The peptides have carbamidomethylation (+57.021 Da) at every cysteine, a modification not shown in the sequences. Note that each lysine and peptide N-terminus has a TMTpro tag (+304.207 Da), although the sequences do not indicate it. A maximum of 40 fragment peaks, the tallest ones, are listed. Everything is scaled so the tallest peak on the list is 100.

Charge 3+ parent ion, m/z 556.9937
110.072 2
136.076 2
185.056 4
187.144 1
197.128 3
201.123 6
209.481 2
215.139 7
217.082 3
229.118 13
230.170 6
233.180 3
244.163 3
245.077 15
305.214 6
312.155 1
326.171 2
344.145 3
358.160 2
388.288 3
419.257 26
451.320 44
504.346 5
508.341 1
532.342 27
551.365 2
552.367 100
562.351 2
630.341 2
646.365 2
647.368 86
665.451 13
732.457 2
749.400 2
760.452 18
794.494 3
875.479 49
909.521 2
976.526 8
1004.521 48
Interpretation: NIDLDEITK
Estimated probability: 99%
Formula: C61[13C]14H127N13[15N]4O24 | Calculated monoisotopic mass: 1667.9591 Da | Error: +0.1 ppm | Share of listed intensity explained: 93% | Bond coverage: 8 of 8 | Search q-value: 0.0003 | Protein match: Collagen alpha-3(VI) chain isoform X1 (COL6A3, A0A9F5IM57) | Protein positions: 1569-1577 | Observed mass: 1667.959 Da
Ion assignments:
187.144,internal-IT-CO
197.128,internal-IT-H2O
201.123,internal-ID-CO
215.139,internal-IT
217.082,internal-DE-CO
229.118,internal-ID
245.077,internal-DE
305.214,whole tag
344.145,internal-DLD
358.160,internal-LDE
419.257,b1
451.320,y1
504.346,a2
532.342,b2
552.367,y2
630.341,b3-NH3
647.368,b3
665.451,y3
732.457,a4
760.452,b4
794.494,y4
875.479,b5
909.521,y5
976.526,a6
1004.521,b6

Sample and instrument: Source species: Python bivittatus. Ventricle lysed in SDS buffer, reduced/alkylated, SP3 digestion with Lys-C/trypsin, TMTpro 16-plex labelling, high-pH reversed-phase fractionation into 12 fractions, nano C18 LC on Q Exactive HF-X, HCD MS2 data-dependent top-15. Sample conditions: material: heart ventricle tissue; mixed: pooled feeding timepoints (TMT multiplex). Digestion enzyme: trypsin. MS instrument: Q Exactive HF-X. Note that fragments of known charge are reported as if singly charged.